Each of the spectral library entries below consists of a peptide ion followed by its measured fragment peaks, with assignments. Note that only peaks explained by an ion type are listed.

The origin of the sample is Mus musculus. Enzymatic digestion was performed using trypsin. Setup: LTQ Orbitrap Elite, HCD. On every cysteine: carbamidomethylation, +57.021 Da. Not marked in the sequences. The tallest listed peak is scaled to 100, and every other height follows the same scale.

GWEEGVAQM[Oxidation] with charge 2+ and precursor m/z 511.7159
166.053;93 = y1
216.113;47 = a2
244.108;88 = b2
277.085;42 = y2-17
294.111;32 = y2
348.122;25 = y3-17
365.148;100 = y3
373.148;19 = b3
658.279;21 = b6
Match confidence: almost certain, 99%